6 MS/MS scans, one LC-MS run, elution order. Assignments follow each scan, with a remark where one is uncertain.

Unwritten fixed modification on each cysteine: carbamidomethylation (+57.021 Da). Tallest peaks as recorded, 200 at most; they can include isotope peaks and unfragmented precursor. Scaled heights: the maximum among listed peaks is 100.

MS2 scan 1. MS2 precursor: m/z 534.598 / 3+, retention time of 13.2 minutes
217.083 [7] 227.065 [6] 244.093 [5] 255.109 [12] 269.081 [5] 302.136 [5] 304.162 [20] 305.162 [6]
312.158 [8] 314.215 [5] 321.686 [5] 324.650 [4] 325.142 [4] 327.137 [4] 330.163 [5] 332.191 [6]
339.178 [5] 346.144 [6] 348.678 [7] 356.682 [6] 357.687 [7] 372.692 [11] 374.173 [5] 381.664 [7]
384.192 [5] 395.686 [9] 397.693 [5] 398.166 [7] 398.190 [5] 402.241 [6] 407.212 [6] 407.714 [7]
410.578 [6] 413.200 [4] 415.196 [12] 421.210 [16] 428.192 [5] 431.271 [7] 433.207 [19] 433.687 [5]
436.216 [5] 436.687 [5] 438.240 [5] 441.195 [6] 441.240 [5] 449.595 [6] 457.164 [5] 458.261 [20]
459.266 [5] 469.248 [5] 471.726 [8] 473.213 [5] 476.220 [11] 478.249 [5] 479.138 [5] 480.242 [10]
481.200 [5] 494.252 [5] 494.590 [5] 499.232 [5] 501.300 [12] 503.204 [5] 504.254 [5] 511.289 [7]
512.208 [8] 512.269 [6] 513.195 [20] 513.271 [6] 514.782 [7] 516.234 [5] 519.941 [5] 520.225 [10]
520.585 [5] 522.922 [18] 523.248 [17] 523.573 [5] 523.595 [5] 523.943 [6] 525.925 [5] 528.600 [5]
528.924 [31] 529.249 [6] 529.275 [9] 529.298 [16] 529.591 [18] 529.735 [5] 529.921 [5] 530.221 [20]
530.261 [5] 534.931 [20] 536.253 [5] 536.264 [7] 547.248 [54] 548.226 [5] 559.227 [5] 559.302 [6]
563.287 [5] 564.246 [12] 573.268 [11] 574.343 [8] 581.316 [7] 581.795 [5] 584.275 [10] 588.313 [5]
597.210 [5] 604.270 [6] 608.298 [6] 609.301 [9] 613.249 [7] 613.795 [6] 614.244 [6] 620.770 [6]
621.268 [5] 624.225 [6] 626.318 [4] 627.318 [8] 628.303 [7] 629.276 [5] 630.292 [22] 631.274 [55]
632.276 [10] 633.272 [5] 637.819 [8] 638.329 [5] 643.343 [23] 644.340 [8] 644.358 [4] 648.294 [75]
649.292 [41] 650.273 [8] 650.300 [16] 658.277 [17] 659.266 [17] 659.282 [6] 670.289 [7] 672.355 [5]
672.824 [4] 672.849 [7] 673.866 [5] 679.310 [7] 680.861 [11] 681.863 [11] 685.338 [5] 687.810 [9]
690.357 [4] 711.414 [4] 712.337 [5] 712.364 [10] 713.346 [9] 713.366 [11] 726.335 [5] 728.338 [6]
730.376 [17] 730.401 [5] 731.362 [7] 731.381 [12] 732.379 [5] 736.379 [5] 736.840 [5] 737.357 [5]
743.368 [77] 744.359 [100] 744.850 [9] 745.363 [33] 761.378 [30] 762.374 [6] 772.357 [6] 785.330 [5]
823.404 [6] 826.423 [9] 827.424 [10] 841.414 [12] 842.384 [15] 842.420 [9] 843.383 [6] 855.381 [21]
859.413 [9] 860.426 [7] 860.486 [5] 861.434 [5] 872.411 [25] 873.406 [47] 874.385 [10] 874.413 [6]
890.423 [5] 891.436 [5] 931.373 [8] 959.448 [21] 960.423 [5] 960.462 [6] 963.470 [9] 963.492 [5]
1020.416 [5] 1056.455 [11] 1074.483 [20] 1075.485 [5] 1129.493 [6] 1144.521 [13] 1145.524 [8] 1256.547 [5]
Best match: KVTEANSE(-18.01)LTNEER
Conf.: moderate
Not ruled out: KVTEANSELT(-18.01)NEER (very low)
Precursor neutral mass: 1600.772 Da
Assigned peaks (first sequence):
244.09	int NE
302.14	int TEA
304.16	y2
312.16	int SE(-18.01)L
324.65	y5++
356.68	b7-H2O++
415.20	y3-H2O
421.21	b8++
428.19	y7-NH3++
433.21	y3
441.24	b4-NH3
458.26	b4
459.27	b4 iso1
511.29	b5-H2O
512.27	b5-NH3
528.60	precursor-H2O+++
528.92	precursor-NH3+++
529.30	b5
530.22	y4-NH3
547.25	y4
564.25	y10-NH3++
626.32	b6-NH3
630.29	y5-H2O
631.27	y5-NH3
632.28	y5-NH3 iso1
643.34	b6
648.29	y5
649.29	y5 iso1
650.30	y5 iso2
679.31	y12-NH3++
687.81	y12++
712.36	b7-H2O
713.35	b7-NH3
728.34	y13-H2O++
730.38	b7
731.38	b7 iso1
732.38	b7 iso2
737.36	y13++
743.37	y6-H2O
744.36	y6-NH3
745.36	y6-NH3 iso1
761.38	y6
823.40	b8-H2O
841.41	b8
842.42	b8 iso1
855.38	y7-NH3
872.41	y7
959.45	y8
1056.46	y9-NH3
1144.52	y10
1145.52	y10 iso1
1256.55	y11-NH3

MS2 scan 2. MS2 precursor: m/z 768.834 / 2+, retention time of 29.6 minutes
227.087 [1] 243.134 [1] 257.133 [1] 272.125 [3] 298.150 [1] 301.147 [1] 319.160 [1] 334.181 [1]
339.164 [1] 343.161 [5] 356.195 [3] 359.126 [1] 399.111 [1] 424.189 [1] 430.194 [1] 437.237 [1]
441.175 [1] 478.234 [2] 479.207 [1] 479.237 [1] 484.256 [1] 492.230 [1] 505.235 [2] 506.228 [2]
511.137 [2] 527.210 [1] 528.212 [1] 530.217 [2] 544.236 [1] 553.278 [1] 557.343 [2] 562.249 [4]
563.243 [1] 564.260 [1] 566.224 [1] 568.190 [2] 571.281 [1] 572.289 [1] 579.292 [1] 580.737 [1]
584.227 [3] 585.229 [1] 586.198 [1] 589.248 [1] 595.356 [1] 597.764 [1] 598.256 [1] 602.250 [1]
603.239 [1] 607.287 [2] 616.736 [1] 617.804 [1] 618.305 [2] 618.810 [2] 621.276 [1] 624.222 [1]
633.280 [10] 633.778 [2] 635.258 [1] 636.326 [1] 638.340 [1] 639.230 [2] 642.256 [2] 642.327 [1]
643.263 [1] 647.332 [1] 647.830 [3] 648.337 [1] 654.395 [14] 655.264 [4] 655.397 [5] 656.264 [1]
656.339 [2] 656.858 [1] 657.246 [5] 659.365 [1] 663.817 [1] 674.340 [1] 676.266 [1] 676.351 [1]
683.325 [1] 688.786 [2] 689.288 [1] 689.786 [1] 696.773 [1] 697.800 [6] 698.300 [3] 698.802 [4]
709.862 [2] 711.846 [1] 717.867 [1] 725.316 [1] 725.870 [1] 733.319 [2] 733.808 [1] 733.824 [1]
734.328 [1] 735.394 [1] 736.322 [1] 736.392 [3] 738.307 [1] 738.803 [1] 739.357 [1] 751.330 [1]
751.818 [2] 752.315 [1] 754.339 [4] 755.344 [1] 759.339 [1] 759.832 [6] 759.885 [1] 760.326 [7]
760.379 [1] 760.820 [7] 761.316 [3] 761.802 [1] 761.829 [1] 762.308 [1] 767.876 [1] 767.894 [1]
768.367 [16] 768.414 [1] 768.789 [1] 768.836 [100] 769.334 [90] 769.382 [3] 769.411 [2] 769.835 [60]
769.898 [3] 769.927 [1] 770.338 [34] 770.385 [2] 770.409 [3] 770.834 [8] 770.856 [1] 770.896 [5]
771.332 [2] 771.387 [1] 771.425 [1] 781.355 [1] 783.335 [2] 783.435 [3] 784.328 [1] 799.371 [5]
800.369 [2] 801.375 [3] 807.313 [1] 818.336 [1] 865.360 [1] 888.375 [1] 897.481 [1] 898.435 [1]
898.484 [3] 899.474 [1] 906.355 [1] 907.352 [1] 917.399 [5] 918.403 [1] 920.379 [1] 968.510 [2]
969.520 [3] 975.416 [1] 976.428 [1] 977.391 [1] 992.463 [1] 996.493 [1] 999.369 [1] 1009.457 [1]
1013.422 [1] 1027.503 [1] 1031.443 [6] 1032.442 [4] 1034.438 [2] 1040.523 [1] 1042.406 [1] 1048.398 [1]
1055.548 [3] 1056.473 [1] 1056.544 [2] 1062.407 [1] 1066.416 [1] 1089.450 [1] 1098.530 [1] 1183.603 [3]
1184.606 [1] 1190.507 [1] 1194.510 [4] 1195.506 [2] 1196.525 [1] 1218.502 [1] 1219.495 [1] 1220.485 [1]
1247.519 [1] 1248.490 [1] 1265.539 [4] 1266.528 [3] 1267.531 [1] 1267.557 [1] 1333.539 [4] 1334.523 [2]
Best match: AAEAYNYVAGGEDGK, carrying a sodium ion in place of a proton (+21.982 Da) at an undetermined site
Conf.: high
Not ruled out: none in contention
Precursor neutral mass: 1535.653 Da
Assigned peaks:
272.13	b3
301.15	y3-H2O
319.16	y3
334.18	int YVA
343.16	b4
478.23	a5
479.24	a5 iso1
506.23	b5
527.21	y5
566.22	y6-H2O
584.23	y6
585.23	y6 iso1
589.25	y11-NH3++
597.76	y11++
602.25	b6-H2O
603.24	b6-NH3
633.28	y12++
633.78	y12++ iso1
655.26	y7
656.26	y7 iso1
688.79	y13-H2O++
689.29	y13-H2O++ iso1
689.79	y13-H2O++ iso2
697.80	y13++
698.30	y13++ iso1
698.80	y13++ iso2
733.32	y14++
733.82	y14++ iso1
734.33	y14++ iso2
736.32	y8-H2O
754.34	y8
755.34	a7
759.83	precursor-H2O++
760.33	precursor-NH3++
768.84	precursor++
769.33	precursor++ iso1
769.84	precursor++ iso2
770.34	precursor++ iso3
783.34	b7
917.40	y9
918.40	y9 iso1
992.46	b10-H2O
1013.42	y10-H2O
1031.44	y10
1032.44	y10 iso1
1194.51	y11
1195.51	y11 iso1
1218.50	b12
1219.50	b12 iso1
1247.52	y12-H2O
1265.54	y12
1333.54	b13

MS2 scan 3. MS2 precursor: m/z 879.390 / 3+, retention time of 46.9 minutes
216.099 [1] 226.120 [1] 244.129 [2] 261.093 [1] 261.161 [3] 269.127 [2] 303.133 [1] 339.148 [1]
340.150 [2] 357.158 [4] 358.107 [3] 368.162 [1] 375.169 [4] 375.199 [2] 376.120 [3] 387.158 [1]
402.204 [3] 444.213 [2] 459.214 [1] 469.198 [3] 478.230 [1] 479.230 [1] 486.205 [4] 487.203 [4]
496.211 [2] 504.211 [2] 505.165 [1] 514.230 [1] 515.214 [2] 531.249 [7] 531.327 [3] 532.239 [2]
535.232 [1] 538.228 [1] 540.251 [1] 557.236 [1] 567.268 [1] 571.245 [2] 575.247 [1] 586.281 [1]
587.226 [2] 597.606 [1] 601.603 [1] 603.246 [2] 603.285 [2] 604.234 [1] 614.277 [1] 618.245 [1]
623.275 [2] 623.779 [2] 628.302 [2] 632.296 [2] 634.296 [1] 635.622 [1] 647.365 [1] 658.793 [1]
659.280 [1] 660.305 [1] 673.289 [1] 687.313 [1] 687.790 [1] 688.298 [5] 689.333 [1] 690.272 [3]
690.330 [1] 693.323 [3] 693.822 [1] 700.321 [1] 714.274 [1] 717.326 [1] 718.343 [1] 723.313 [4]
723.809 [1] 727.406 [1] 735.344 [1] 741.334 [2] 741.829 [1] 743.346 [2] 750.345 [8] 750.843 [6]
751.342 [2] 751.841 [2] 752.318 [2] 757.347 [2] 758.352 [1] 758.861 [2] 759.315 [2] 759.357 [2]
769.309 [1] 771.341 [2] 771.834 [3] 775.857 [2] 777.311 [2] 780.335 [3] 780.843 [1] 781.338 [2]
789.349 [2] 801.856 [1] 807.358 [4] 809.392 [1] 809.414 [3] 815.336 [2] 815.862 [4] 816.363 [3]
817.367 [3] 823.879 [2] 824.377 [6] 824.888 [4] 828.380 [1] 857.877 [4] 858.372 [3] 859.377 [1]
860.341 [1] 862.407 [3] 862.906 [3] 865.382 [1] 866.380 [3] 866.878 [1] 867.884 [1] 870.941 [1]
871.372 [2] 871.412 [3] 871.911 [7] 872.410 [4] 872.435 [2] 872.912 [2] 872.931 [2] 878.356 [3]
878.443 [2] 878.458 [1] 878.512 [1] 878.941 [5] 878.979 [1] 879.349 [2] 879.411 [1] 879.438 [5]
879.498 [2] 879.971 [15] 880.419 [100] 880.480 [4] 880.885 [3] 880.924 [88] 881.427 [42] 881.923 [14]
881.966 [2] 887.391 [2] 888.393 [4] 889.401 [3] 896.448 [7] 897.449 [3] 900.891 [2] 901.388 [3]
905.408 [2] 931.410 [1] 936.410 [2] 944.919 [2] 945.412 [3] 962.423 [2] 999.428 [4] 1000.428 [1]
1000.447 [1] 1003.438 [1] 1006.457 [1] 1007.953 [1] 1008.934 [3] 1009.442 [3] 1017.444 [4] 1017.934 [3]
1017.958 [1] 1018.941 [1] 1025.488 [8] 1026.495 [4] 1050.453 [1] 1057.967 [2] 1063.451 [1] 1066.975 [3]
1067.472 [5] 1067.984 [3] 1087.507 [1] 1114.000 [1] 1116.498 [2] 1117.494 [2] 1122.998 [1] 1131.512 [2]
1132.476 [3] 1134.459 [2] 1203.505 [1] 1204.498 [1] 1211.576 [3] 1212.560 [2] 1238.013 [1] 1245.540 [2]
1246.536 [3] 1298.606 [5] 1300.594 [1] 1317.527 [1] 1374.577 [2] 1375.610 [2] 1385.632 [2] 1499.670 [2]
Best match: ELDEMNDRLEEAGGATSSQVEMN(-17.03)K
Conf.: very low
Not ruled out: EIDEMNDRLEEAGGATSSQVEMN(-17.03)K (very low)
Precursor neutral mass: 2635.148 Da
Assigned peaks (first sequence):
226.12	y2-H2O
244.13	y2
340.15	b3-H2O
357.16	y3-H2O
358.11	int EMN(-17.03)
375.17	y3
376.12	int DEM
469.20	b4-H2O
486.21	y4-H2O
487.20	b4
504.21	y4
603.29	y5
614.28	b10-H2O++
618.25	b5
623.28	b10++
623.78	b10++ iso1
687.31	y14-H2O++
687.79	b11++
714.27	b6-H2O
723.31	b12++
723.81	b12++ iso1
752.32	y15-NH3++
771.34	b14-H2O++
771.83	b14-NH3++
780.34	b14++
780.84	b14++ iso1
815.86	b15++
816.36	b15++ iso1
817.37	y16++
857.88	b16-NH3++
858.37	b16-NH3++ iso1
866.38	b16++
866.88	b16++ iso1
887.39	y8-H2O
900.89	b17-H2O++
901.39	b17-NH3++
905.41	y8
1006.46	y9
1008.93	b19-NH3++
1009.44	b19-NH3++ iso1
1017.44	b19++
1057.97	b20-H2O++
1066.98	b20++
1067.47	b20++ iso1
1116.50	b9
1117.49	y11-NH3
1123.00	b21-NH3++
1131.51	b21++
1245.54	b10
1246.54	b10 iso1
1374.58	b11

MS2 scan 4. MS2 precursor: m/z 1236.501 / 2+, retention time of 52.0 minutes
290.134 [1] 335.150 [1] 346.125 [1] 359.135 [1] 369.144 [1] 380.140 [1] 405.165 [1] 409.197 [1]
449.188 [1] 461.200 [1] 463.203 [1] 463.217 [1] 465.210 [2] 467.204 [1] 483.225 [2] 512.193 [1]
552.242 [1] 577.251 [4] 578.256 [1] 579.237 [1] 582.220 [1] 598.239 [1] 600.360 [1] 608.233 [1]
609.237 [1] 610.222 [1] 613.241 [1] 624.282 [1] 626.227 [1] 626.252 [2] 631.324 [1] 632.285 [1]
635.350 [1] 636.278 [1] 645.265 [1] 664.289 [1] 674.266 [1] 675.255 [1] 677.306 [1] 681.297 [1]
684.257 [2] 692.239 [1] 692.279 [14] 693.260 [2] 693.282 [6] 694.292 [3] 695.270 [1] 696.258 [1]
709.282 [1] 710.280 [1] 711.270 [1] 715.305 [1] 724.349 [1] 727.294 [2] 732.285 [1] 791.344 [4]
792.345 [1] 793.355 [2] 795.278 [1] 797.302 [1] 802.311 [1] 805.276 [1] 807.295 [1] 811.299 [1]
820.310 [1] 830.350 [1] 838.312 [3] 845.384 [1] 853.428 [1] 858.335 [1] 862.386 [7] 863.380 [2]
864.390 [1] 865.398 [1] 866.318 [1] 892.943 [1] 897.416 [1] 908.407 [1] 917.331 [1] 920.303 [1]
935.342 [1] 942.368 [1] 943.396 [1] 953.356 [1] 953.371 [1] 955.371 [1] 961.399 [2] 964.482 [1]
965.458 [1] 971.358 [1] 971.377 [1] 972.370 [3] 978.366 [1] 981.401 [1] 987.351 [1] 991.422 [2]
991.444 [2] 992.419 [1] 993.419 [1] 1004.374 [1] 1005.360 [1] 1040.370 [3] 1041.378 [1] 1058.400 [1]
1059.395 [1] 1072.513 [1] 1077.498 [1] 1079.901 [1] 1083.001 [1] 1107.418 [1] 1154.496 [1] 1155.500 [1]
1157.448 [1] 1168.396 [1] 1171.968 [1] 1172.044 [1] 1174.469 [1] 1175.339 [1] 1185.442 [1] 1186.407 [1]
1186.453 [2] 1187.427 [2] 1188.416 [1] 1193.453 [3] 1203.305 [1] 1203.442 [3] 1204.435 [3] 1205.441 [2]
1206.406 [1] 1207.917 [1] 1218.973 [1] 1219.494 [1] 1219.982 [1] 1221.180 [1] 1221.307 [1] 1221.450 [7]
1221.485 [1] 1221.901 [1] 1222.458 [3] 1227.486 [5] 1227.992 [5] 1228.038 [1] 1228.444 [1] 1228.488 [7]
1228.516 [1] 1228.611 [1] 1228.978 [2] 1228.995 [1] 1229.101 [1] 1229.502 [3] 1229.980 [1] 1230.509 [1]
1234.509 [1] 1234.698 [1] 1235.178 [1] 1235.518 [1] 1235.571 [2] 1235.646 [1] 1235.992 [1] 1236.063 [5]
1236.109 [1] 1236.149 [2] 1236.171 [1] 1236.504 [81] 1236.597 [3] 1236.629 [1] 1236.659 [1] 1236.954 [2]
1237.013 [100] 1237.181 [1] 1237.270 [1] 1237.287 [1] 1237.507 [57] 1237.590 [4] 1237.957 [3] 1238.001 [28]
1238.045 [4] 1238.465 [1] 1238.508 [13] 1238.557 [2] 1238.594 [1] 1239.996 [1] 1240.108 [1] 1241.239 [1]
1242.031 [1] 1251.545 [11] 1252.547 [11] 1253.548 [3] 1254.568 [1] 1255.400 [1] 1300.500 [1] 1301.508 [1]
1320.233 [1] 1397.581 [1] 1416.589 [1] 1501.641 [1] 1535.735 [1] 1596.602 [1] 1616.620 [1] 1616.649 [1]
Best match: EN(-17.03)NGIDTEDSYPYEAVDNQCR
Conf.: very low
Not ruled out: ENN(-17.03)GIDTEDSYPYEAVDNQCR (very low)
Precursor neutral mass: 2470.987 Da
Assigned peaks (first sequence):
335.15	y2
346.13	int DTE
461.20	int PYEA
463.20	y3
463.22	int YEAV
577.25	y4
578.26	y4 iso1
608.23	b6-H2O
626.25	b6
674.27	y5-H2O
675.26	y5-NH3
692.28	y5
693.28	y5 iso1
709.28	b7-H2O
710.28	b7-H2O iso1
727.29	b7
791.34	y6
792.35	y6 iso1
838.31	b8-H2O
862.39	y7
953.36	b9-H2O
971.36	b9
972.37	y16-H2O++
981.40	y16++
991.42	y8
992.42	y8 iso1
993.42	y8 iso2
1040.37	b10-H2O
1041.38	b10-H2O iso1
1058.40	b10
1154.50	y9
1155.50	y9 iso1
1171.97	y20++
1193.45	a11
1203.44	b11-H2O
1204.44	b11-NH3
1205.44	b11-NH3 iso1
1221.45	b11
1222.46	b11 iso1
1227.49	precursor-H2O++
1227.99	precursor-H2O++ iso1
1228.49	precursor-H2O++ iso2
1234.51	y10-NH3
1235.52	y10-NH3 iso1
1236.50	precursor++
1251.55	y10
1252.55	y10 iso1
1253.55	y10 iso2
1300.50	b12-H2O
1301.51	b12-NH3
1397.58	y11-NH3
1501.64	y12
1616.65	y13

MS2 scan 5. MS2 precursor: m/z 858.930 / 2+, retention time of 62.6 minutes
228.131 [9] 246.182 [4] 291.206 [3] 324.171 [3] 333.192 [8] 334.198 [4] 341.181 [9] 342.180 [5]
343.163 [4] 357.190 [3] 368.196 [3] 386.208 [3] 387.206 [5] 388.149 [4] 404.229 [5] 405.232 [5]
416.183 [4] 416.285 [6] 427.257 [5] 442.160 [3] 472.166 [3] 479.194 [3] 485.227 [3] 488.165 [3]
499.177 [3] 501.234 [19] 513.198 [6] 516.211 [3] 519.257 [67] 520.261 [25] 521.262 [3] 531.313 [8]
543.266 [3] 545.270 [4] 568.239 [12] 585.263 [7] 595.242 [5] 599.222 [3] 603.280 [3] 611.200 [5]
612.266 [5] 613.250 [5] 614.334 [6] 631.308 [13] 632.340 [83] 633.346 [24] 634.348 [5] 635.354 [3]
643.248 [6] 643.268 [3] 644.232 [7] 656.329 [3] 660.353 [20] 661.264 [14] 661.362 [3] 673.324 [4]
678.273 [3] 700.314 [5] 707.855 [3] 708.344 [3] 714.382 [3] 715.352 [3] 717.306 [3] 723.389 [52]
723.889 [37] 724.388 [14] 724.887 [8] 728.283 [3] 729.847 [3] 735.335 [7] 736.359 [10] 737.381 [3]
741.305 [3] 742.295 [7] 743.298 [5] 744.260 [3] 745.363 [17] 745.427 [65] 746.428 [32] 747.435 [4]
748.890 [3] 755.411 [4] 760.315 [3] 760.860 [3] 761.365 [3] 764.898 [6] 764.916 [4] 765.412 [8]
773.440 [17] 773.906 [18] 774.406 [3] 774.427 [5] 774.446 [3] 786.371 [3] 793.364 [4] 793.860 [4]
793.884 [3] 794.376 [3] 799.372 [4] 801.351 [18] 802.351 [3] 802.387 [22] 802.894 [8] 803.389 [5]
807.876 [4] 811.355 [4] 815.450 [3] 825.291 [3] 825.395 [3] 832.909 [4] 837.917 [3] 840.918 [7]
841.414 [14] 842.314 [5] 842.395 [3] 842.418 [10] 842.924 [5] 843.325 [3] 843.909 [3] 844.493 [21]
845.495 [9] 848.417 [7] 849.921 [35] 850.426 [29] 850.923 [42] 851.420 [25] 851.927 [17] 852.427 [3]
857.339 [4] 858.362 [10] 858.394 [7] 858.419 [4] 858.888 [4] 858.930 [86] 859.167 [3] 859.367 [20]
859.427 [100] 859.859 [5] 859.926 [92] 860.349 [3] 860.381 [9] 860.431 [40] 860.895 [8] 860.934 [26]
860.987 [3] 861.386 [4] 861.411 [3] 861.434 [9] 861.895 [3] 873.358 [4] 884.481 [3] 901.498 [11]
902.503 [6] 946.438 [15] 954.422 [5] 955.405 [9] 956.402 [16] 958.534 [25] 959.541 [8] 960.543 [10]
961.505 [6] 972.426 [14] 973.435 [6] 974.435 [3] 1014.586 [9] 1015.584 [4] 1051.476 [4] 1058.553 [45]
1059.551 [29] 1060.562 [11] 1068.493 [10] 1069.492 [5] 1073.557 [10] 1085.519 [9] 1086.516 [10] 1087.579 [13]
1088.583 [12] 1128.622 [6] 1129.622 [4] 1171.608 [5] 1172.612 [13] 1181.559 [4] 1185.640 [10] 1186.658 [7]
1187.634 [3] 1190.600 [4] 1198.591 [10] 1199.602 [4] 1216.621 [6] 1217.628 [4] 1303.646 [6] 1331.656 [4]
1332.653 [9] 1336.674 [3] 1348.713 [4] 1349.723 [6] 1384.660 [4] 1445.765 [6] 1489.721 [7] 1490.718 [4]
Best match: LNGTDEENVILN(+0.98)AWK
Conf.: very high
Not ruled out: none in contention
Monoisotopic mass: 1715.8366 Da
Precursor neutral mass: 1715.845 Da
Assigned peaks:
228.13	b2
333.19	y2
334.20	y2 iso1
343.16	int ENV
368.20	b4-H2O
386.21	b4
387.21	y3-NH3
388.15	int NGTD
404.23	y3
488.17	int DEEN
501.23	b5
519.26	y4
520.26	y4 iso1
521.26	y4 iso2
612.27	b6-H2O
613.25	b6-NH3
632.34	y5
633.35	y5 iso1
634.35	y5 iso2
635.35	y5 iso3
708.34	y12-NH3++
736.36	y13-H2O++
741.31	b7-H2O
742.30	b7-NH3
743.30	b7-NH3 iso1
745.36	y13++
745.43	y6
746.43	y6 iso1
747.44	y6 iso2
802.39	y14++
802.89	y14++ iso1
803.39	y14++ iso2
844.49	y7
845.50	y7 iso1
849.92	precursor-H2O++
850.43	precursor-H2O++ iso1
850.92	precursor-H2O++ iso2
851.42	precursor-H2O++ iso3
858.93	precursor++
859.43	precursor++ iso1
859.93	precursor++ iso2
860.43	precursor++ iso3
873.36	b8
954.42	b9-H2O
955.41	b9-NH3
958.53	y8
959.54	y8 iso1
960.54	y8 iso2
972.43	b9
973.44	b9 iso1
974.44	b9 iso2
1068.49	b10-NH3
1069.49	b10-NH3 iso1
1085.52	b10
1086.52	b10 iso1
1087.58	y9
1088.58	y9 iso1
1181.56	b11-NH3
1198.59	b11
1199.60	b11 iso1
1216.62	y10
1217.63	y10 iso1
1331.66	y11
1384.66	b13
1489.72	y13
1490.72	y13 iso1

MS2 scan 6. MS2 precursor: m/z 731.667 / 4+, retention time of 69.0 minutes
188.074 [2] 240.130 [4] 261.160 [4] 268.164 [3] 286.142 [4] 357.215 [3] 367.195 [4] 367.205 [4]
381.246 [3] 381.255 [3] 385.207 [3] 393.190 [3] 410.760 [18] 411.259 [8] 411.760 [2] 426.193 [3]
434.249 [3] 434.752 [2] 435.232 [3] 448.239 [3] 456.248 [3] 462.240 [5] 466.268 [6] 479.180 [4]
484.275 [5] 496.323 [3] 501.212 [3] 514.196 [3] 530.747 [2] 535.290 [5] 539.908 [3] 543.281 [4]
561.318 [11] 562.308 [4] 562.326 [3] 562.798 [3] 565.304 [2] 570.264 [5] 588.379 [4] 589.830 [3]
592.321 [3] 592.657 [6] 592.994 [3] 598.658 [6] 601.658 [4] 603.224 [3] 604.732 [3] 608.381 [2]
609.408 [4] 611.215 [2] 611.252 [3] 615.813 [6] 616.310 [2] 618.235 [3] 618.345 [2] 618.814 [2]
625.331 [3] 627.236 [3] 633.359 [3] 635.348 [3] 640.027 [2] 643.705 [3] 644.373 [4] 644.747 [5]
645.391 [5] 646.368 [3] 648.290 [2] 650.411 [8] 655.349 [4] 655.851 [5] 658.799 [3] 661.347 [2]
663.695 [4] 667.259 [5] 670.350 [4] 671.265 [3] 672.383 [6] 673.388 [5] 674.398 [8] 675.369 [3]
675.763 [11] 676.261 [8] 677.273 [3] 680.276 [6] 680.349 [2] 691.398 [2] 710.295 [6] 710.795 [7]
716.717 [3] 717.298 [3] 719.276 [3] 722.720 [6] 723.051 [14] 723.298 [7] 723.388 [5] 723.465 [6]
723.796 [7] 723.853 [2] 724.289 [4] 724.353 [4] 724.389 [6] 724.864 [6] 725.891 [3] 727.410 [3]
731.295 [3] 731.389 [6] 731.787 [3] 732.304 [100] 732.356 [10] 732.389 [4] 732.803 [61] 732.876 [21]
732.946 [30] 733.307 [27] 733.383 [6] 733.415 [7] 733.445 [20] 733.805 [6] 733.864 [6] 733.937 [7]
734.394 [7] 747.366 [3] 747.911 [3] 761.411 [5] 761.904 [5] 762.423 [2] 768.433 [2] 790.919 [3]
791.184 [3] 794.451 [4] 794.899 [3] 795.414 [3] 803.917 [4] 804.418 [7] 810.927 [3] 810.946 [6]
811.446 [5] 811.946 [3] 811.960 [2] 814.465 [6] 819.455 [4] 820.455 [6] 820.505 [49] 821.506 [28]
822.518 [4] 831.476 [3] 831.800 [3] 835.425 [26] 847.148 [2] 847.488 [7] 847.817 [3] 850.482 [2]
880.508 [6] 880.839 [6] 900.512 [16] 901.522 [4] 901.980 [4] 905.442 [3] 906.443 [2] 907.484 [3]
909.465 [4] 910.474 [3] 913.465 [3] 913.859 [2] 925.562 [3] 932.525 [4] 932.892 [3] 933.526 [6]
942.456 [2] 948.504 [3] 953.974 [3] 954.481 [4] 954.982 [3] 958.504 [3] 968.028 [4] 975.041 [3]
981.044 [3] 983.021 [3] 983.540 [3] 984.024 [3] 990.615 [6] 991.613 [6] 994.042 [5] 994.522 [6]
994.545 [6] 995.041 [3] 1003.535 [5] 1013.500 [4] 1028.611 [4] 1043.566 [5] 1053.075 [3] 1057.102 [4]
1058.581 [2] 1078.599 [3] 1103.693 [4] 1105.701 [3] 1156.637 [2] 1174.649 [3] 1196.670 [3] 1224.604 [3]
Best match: no reliable match
Precursor neutral mass: 2922.639 Da

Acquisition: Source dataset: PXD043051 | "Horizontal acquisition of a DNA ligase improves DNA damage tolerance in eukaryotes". Sample from Adineta vaga. Digest: trypsin. Spectrometer: timsTOF Pro.